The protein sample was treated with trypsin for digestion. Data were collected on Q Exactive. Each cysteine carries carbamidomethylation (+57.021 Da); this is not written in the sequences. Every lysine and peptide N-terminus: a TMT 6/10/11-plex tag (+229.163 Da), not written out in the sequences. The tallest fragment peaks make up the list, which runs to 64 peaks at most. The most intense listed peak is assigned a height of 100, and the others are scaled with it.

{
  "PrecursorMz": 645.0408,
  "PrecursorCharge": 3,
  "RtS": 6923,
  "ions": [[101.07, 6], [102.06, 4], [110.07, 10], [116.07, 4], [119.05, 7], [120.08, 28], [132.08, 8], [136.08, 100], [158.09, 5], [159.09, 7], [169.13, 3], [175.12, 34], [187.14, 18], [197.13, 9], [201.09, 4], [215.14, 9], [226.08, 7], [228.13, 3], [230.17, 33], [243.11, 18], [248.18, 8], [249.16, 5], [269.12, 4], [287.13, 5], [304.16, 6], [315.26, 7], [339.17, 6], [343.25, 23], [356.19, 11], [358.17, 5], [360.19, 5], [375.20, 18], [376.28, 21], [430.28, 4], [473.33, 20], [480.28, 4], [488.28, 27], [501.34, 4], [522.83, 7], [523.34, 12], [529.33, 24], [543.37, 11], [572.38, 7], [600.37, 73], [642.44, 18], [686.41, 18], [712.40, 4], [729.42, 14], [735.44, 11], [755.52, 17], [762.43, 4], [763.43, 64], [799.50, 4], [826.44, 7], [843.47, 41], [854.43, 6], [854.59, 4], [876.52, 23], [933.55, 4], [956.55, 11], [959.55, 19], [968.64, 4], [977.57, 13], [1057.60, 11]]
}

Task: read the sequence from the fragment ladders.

Taking the precursor at m/z 645.0408 with its charge of 3+, we get a neutral mass of 1932.101 Da.

y-ion series, C-terminus onward, starting at 19.018 (water plus a proton):
y1 175.12: +156.10 = R
y2 304.16: +129.04 = E
y3 375.20: +71.04 = A
y4 488.28: +113.08 = L/I
y6 729.42: +241.14 = a gap, perhaps L/I + Q
y7 843.47: +114.05 = N
y8 956.55: +113.08 = L/I
y9 1057.60: +101.05 = T
Last y ion to MH+: 875.51 = a gap, not read here

b ions in order from the N-terminus, measured from a proton (1.007):
b1 343.25: +342.24 = L/I with the terminal +229.16
b2 529.33: +186.08 = W
b3 600.37: +71.04 = A
b4 763.43: +163.06 = Y
b5 876.52: +113.09 = L/I
b6 977.57: +101.05 = T

Result: LWAYLTLN[241.14]LAER, incomplete where a mass is shown. Any L could be I.

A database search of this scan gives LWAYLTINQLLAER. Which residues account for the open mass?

- QL: calculated 241.143, observed 241.14
Whole peptide: calculated 1932.104 Da, measured 1932.101.

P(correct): 0.99
Peaks accounted for: imm Y at 136.08, b3 at 600.37, b4 at 763.43, y7 at 843.47, y1 at 175.12, cleaved tag at 230.17, y4 at 488.28, b2 at 529.33, b5 at 876.52, b1 at 343.25, b6-H2O at 959.55, int(LT-CO) at 187.14, int(NQ) at 243.11, y3 at 375.20, y6 at 729.42, b6 at 977.57, y9 at 1057.60, int(INQ) at 356.19, y8 at 956.55, a4 at 735.44, int(LT-H2O) at 197.13, int(LT) at 215.14, y7-NH3 at 826.44, a1 at 315.26, imm W at 159.09, a3 at 572.38, imm Q at 101.07, y2 at 304.16, y1-NH3 at 158.09, y2-NH3 at 287.13, y3-NH3 at 358.17, y6-NH3 at 712.40, imm E at 102.06, a2 at 501.34, int(AE) at 201.09, int(IN) at 228.13
Another precursor seems to contribute: TVLVLVNYIYFK (3+), giving y1 at 376.28, b2 at 430.28, y2 at 523.34, b3 at 543.37, b4 at 642.44, y3 at 686.41, b5 at 755.52, b6 at 854.59